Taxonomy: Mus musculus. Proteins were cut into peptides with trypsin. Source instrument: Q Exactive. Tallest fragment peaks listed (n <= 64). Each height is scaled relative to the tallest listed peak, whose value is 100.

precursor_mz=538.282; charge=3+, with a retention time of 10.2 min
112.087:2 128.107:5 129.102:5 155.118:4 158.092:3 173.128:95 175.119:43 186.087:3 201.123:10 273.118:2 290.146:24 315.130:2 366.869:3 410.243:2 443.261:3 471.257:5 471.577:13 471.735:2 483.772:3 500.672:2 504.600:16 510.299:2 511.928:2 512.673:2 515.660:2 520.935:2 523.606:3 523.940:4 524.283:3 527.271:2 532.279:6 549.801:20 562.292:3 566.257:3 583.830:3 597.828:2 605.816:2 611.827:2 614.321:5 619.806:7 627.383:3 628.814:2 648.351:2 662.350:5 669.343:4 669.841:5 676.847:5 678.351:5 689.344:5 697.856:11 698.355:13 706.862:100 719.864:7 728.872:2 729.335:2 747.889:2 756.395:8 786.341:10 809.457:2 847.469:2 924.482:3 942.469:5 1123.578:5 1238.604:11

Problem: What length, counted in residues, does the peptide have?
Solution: Its length is 13 residues.

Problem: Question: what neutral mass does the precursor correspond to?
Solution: Neutral mass: 1611.824 Da; formula: (m/z − 1.00728) × 3.

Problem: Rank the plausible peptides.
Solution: {"TVGQEK[+28.0313]K[+28.0313]GYFEDR": "90%"}

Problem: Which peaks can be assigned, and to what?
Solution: immonium R-NH3 (112.087) | y1-NH3 (158.092) | a2 (173.128) | y1 (175.119) | int GQ (186.087) | b2 (201.123) | y2-NH3 (273.118) | y2 (290.146) | int GQE (315.130) | int GQEK[+28.0313] (471.257) | y11^3 (471.577) | y7^2 (471.735) | y12^3 (504.600) | int K[+28.0313]GYF (524.283) | precursor-H2O^3 (532.279) | y8^2 (549.801) | y4 (566.257) | b10^2 (597.828) | y9^2 (614.321) | b11^2 (662.350) | y10-H2O^2 (669.343) | y10-NH3^2 (669.841) | y10^2 (678.351) | y11-H2O^2 (697.856) | y11-NH3^2 (698.355) | y11^2 (706.862) | b12^2 (719.864) | y12-NH3^2 (747.889) | y12^2 (756.395) | y6 (786.341) | y7 (942.469)